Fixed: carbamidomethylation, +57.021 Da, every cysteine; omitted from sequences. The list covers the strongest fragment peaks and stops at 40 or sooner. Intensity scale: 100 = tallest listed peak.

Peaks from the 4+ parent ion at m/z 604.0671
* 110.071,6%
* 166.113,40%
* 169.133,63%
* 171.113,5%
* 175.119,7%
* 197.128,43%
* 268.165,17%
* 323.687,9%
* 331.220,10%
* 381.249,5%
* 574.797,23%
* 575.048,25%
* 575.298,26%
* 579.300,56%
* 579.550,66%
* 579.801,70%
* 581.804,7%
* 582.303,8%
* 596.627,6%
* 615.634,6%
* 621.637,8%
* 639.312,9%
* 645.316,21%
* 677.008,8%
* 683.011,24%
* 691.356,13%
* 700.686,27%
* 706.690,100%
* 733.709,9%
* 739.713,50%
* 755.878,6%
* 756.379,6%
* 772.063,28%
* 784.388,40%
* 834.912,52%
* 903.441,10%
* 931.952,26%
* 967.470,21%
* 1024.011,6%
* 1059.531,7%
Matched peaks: {"175.119": "y1", "331.220": "y2", "166.113": "y2 2+", "691.356": "y11 2+", "755.878": "y12 2+", "784.388": "y13 2+", "834.912": "y14 2+", "903.441": "y15 2+", "931.952": "y16 2+", "621.637": "y16 3+", "967.470": "y17 2+", "645.316": "y17 3+", "1024.011": "y18 2+", "683.011": "y18 3+", "1059.531": "y19 2+", "706.690": "y19 3+", "739.713": "y20 3+", "772.063": "y21 3+", "579.300": "y21 4+", "197.128": "b2", "169.133": "a2", "171.113": "int. VA", "268.165": "int. PVA", "381.249": "int. PVAL", "110.071": "Imm-H", "579.550": "y21 4+ isotope", "579.801": "y21 4+ 2nd isotope", "756.379": "y12 2+ isotope"}
Proposed peptide: VPVALAGHTGEFMCLVVVSDRR (99%)
Modifications: only the fixed ones
Error: -0.5 ppm
Share of listed intensity explained: 83%
Bond coverage: 13 of 21
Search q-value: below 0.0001
Protein match: Serine/threonine-protein kinase 11-interacting protein (STK11IP, Q8N1F8)
Protein positions: 814-835
Taxon: Homo sapiens
Precursor neutral mass: 2412.239 Da

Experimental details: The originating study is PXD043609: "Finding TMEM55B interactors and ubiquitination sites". Sample from Homo sapiens. Recorded for this sample: strain: U2OS; material: cells; genotype: overexpression of TMEM55B-GFP; extract: GFP immunoprecipitation, gel bands. Proteolytic enzyme: trypsin. Measured on Orbitrap Fusion Lumos (HCD).